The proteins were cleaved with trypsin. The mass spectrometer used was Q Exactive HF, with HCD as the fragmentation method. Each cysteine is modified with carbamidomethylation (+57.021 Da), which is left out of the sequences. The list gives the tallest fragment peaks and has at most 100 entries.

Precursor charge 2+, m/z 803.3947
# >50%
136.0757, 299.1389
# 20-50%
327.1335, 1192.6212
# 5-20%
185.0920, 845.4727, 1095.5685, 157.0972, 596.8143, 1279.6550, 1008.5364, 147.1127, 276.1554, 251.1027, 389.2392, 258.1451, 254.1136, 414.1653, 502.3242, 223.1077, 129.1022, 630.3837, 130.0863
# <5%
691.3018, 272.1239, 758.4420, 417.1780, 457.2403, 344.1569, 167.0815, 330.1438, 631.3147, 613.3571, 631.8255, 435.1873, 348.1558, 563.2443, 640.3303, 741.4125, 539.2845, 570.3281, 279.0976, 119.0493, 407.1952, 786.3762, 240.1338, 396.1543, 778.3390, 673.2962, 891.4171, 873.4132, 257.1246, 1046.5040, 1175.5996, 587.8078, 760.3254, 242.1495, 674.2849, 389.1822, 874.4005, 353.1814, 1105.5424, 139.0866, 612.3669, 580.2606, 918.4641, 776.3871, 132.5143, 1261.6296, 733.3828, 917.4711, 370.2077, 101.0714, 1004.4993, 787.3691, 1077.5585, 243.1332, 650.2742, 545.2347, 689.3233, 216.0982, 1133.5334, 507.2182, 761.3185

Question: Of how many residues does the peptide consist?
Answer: Length: 13 residues.

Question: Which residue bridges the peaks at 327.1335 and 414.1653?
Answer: The spacing of 87.0318 matches serine (S), whose residue mass is 87.0320.

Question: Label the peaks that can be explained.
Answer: 147.1127 y1 +K | 276.1554 y2 +E | 389.2392 y3 +L | 502.3242 y4 +L | 630.3837 y5 +Q | 758.4420 y6 +Q | 845.4727 y7 +S | 1008.5364 y8 +Y | 1095.5685 y9 +S | 1192.6212 y10 +P | 596.8143 y10²⁺ | 1279.6550 y11 +S | 640.3303 y11²⁺ | 327.1335 b2 +YY | 414.1653 b3 +S | 761.3185 b6 +PSY | 129.1022 y1-H2O | 130.0863 y1-NH3 | 258.1451 y2-H2O | 612.3669 y5-H2O | 613.3571 y5-NH3 | 741.4125 y6-NH3 | 1077.5585 y9-H2O | 539.2845 y9-H2O²⁺ | 1175.5996 y10-NH3 | 587.8078 y10-H2O²⁺ | 396.1543 b3-H2O | 299.1389 a2 | 157.0972 internal SP-CO | 167.0815 internal SP-H2O | 185.0920 internal SP | 216.0982 internal SQ | 223.1077 internal YS-CO | 242.1495 internal QL | 243.1332 internal LE | 251.1027 internal YS | 254.1136 internal SPS-H2O | 257.1246 internal QQ | 272.1239 internal SPS | 330.1438 internal YSP-H2O | 344.1569 internal SQQ | 348.1558 internal YSP | 370.2077 internal QQL | 435.1873 internal YSPS | 457.2403 internal SQQL | 507.2182 internal YSQQ | 563.2443 internal PSYSQ | 691.3018 internal PSYSQQ | 101.0714 immonium Q | 136.0757 immonium Y

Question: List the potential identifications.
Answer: YYSPSYSQQLLEK
How sure: 99%
Close rivals: nothing close

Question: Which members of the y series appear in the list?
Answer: y1, y2, y3, y4, y5, y6, y7, y8, y9, y10 and y11.

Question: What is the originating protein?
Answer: Sperm-associated antigen 6 (CHLRE_09g394251v5, A0A2K3DEG1), residues 489 to 501.